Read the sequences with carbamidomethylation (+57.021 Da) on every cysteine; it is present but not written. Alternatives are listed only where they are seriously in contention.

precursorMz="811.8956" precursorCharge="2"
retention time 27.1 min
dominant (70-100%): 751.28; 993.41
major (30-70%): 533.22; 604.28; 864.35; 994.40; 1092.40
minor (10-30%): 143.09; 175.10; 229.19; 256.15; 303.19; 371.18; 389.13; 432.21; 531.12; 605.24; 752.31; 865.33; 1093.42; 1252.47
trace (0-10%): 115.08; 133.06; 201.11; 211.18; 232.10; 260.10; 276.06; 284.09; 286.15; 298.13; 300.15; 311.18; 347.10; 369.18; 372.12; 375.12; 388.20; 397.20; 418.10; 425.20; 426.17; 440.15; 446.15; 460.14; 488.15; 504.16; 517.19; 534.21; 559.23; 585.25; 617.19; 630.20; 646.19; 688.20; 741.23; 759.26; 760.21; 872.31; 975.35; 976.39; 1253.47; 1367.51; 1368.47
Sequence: AALDCVELFATEQR, 99%
Formula: C69H111N19O24S
Matched intensity: 78%
Cleavages seen: 12 of 13
Observed mass: 1621.777 Da
Residues whose order the peaks leave open: none
Fragment annotation:
- 175.10: y1
- 303.19: y2
- 432.21: y3
- 533.22: y4
- 604.28: y5
- 751.28: y6
- 864.35: y7
- 993.41: y8
- 1092.40: y9
- 1252.47: y10
- 1367.51: y11
- 143.09: b2
- 256.15: b3
- 371.18: b4
- 531.12: b5
- 630.20: b6
- 759.26: b7
- 872.31: b8
- 286.15: y2-NH3
- 975.35: y8-H2O
- 488.15: y8-H2O(2+)
- 741.23: b7-H2O
- 115.08: a2
- 372.12: b4 iso1
- 534.21: y4 iso1
- 605.24: y5 iso1
- 752.31: y6 iso1
- 760.21: b7 iso1
- 865.33: y7 iso1
- 994.40: y8 iso1
- 1093.42: y9 iso1
- 1253.47: y10 iso1
- 1368.47: y11 iso1

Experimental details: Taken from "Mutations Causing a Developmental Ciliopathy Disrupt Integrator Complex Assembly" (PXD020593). Species in the dataset: Drosophila melanogaster and Homo sapiens. The peptides come from proteins digested with trypsin. Acquisition was done on Orbitrap Fusion. Low-resolution MS/MS; allow 0.5 m/z on fragment masses.